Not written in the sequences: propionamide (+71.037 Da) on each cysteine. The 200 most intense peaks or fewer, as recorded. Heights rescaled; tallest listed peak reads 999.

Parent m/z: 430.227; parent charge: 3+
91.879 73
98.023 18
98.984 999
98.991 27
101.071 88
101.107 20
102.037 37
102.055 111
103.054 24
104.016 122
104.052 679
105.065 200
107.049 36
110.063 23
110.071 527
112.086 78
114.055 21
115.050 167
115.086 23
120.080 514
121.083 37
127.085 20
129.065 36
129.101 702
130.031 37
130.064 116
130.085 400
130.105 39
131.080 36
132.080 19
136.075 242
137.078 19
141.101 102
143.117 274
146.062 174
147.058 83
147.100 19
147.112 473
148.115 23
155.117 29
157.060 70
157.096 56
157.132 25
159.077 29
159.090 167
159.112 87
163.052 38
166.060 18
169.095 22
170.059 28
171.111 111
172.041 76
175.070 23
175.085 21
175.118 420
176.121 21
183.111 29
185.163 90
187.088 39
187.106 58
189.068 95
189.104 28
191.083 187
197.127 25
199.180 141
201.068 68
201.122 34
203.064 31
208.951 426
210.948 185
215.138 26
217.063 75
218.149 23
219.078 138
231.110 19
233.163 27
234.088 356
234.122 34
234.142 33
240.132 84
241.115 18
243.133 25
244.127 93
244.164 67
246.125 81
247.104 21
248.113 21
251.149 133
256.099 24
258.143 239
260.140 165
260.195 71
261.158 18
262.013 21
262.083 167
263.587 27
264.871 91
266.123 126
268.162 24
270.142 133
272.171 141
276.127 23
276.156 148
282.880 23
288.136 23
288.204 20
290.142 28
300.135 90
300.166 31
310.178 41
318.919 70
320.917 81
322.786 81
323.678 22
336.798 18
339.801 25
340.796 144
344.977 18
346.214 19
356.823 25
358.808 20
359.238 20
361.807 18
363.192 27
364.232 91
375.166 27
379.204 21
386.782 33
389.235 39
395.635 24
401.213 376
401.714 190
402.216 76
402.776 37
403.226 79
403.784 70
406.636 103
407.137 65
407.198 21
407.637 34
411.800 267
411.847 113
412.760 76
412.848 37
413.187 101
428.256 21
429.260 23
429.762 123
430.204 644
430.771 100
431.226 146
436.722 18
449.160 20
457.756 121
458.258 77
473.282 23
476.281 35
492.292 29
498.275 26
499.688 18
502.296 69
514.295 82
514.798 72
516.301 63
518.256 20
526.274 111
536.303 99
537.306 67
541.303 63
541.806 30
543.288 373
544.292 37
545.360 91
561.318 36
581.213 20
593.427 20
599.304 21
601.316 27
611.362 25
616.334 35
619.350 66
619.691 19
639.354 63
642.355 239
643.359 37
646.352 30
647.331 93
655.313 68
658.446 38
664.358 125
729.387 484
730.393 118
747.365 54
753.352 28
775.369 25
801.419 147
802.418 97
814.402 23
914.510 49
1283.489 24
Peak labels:
y1 +K	147.112
y2 +E	276.156
y3 +I	389.235
y4 +F	536.303
y5 +Q	664.358
y6 +H	801.419
y6^2+	401.213
y7 +L	914.510
y7^2+	457.756
y8^2+ +L	514.295
y9^2+ +C	601.316
b2 +SC	262.083
b3 +L	375.166
b6 +LHQ	753.352
y1-H2O	129.101
y1-NH3	130.085
y2-H2O	258.143
y4-NH3^2+	260.140
y5-H2O	646.352
y5-NH3	647.331
y5-H2O^2+	323.678
a2	234.088
int LLH	364.232
int LHQ	379.204
int HQF	413.187
int LLHQ	492.292
int QFIE	518.256
int LHQF	526.274
imm Q	101.071
imm K	101.107
imm E	102.055
imm H	110.071
imm F	120.080
imm F M+1	121.083
y1 M+1	148.115
y6^2+ M+1	401.714
y6^2+ M+2	402.216
y7^2+ M+1	458.258
y8^2+ M+1	514.798
y4 M+1	537.306
y6 M+1	802.418
Putative peptide: SCLLHQFIEK (very high)
PTMs: only the fixed ones; Calculated monoisotopic mass: 1287.6645 Da; Intensity explained: 32%; Source protein: Ras-related protein Rab-4A (RAB4A, P20338); Taxon: Homo sapiens; Order taken from the database: none

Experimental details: The sample comes from Homo sapiens. The protease here was trypsin. The fragmentation method was HCD, and the measurements were made on Q Exactive HF.